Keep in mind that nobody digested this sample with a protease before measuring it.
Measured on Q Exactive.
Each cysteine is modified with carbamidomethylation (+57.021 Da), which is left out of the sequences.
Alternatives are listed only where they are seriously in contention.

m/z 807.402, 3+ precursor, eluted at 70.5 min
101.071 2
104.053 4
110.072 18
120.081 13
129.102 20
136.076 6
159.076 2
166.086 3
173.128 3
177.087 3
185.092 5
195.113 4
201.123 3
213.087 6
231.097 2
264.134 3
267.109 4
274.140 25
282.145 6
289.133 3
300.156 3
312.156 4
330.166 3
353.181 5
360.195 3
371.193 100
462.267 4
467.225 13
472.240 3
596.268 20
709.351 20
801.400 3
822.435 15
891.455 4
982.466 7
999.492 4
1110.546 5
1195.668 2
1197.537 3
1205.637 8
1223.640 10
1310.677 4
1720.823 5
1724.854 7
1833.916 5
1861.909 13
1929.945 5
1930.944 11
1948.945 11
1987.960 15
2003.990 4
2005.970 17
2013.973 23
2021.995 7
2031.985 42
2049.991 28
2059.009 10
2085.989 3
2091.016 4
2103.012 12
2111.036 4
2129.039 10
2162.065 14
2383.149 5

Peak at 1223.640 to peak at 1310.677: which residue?
Peak-to-peak difference 87.037; matches serine (S), residue mass 87.032.

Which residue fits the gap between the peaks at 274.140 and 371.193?
Observed 97.053, residue mass 97.053, matched to proline (P).

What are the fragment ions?
  177.087 y2
  274.140 y3
  371.193 y4
  472.240 y5
  1197.537 y12
  2091.016 y19
  231.097 b2
  330.166 b3
  467.225 b4
  596.268 b5
  709.351 b6
  822.435 b7
  982.466 b8
  1223.640 b10
  1310.677 b11
  1724.854 b15
  1861.909 b16
  1948.945 b17
  2049.991 b18
  159.076 y2-H2O
  353.181 y4-H2O
  213.087 b2-H2O
  312.156 b3-H2O
  1205.637 b10-H2O
  1930.944 b17-H2O
  2031.985 b18-H2O
  2129.039 b19-H2O
  1833.916 a16
  2021.995 a18
  801.400 precursor-H2O^3
  173.128 int TV-CO
  185.092 int PS
  195.113 int PP
  201.123 int TV
  264.134 int PPS-H2O
  267.109 int HE
  282.145 int PPS
  289.133 int CK
  300.156 int LEG
  110.072 imm H

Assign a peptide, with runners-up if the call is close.
(+42.01)-STVHEILCKLSLEGDHSTPPSA [0.90]